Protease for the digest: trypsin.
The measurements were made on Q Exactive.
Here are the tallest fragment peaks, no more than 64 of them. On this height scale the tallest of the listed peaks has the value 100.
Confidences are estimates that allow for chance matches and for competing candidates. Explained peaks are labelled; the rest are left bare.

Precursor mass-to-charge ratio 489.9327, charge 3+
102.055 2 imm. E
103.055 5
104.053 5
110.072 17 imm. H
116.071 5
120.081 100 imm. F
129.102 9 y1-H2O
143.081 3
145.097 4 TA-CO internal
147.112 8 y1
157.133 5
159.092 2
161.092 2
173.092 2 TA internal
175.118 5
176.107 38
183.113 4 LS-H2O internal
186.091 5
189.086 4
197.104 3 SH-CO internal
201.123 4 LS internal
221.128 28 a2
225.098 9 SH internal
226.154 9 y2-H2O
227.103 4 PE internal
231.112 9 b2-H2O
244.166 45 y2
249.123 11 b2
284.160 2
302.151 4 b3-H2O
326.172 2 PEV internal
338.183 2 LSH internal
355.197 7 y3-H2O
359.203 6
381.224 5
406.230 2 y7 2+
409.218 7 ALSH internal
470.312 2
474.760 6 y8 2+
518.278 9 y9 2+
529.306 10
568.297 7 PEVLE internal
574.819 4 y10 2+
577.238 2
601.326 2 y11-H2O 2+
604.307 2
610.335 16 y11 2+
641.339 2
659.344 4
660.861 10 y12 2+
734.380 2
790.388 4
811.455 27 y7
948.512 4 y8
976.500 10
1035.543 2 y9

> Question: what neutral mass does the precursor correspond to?
1466.776 Da, the result of (m/z minus 1.00728) times 3.

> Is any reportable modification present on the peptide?
No modifications to list.

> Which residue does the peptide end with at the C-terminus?
K, that is, lysine.

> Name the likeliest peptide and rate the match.
FTALSHPEVLEPK
Probability correct: 0.99